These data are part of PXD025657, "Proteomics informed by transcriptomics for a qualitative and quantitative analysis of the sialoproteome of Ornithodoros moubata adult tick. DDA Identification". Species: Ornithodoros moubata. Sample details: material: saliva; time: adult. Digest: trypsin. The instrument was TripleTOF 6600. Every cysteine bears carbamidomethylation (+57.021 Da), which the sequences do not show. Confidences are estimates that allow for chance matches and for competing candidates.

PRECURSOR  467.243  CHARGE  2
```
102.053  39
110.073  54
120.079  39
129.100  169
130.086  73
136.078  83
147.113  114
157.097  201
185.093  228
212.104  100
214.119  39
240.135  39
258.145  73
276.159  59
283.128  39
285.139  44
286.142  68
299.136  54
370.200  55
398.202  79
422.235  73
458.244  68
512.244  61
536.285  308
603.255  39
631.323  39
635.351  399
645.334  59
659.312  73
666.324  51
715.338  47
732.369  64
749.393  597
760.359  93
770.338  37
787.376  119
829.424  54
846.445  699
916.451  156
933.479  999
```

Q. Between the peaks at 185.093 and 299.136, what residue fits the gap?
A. The peaks are 114.043 apart, matching asparagine (N) with residue mass 114.043.

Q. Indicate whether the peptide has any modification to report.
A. No, none to report.

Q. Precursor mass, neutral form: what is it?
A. 932.471 Da, obtained as 2 × (m/z − 1.00728).

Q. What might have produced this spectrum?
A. SPNVNFQK
Match probability: 99%

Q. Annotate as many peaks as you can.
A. Imm-F at 120.079 | y1-H2O at 129.100 | y1-NH3 at 130.086 | y1 at 147.113 | a2 at 157.097 | b2 at 185.093 | internal PN at 212.104 | internal NV at 214.119 | y2-NH3 at 258.145 | b3 at 299.136 | b4 at 398.202 | y3 at 422.235 | parent-H2O^2 at 458.244 | b5 at 512.244 | y4 at 536.285 | a6 at 631.323 | y5 at 635.351 | b6 at 659.312 | y6-NH3 at 732.369 | y6 at 749.393 | b7-NH3 at 770.338 | b7 at 787.376 | y7-NH3 at 829.424 | y7 at 846.445 | parent at 933.479

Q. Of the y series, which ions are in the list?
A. y1, y3, y4, y5, y6 and y7.

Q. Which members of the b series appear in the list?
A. b2, b3, b4, b5, b6 and b7.

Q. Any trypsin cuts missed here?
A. Missed cleavages: none.

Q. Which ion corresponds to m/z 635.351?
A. The ion observed at m/z 635.351 is y5. It represents the last 5 residues (VNFQK), charge 1+.